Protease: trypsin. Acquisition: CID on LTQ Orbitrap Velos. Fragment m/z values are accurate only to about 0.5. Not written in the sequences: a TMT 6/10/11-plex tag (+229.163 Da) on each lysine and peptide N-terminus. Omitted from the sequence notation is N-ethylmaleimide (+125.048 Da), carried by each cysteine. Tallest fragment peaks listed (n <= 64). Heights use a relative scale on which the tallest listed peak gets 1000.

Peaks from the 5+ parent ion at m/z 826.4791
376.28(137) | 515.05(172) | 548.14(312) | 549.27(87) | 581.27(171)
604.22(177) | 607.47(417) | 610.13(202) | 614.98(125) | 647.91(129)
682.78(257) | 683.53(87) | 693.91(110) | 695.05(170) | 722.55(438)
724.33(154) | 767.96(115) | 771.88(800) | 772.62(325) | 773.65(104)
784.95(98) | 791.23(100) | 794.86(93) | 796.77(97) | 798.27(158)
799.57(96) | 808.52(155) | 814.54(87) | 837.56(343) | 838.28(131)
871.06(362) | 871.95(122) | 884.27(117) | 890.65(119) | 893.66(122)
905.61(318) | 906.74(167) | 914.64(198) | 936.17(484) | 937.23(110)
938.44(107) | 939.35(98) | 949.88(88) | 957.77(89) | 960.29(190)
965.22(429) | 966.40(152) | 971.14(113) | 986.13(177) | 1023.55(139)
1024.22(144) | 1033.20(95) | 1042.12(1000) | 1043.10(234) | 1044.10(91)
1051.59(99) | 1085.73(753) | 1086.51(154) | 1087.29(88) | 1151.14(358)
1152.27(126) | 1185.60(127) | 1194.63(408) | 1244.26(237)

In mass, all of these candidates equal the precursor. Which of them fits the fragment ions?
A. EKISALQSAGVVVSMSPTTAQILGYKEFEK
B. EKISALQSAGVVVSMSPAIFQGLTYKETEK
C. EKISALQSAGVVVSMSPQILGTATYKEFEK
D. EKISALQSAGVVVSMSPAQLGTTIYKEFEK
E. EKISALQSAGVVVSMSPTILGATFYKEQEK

EKISALQSAGVVVSMSPAQLGTTIYKEFEK, labeled D.

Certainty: 0.99
Explained peaks: 376.28 y1, 614.98 b7(2+), 693.91 b9(2+), 722.55 b10(2+), 724.33 y15(3+), 767.96 y16(3+), 771.88 b11(2+), 837.56 y10(2+), 871.06 b13(2+), 914.64 b14(2+), 1023.55 b16(2+), 1042.12 y14(2+) or y25-18(3+), 1085.73 y15(2+), 1151.14 y16(2+), 1194.63 y17(2+), 1244.26 y18(2+)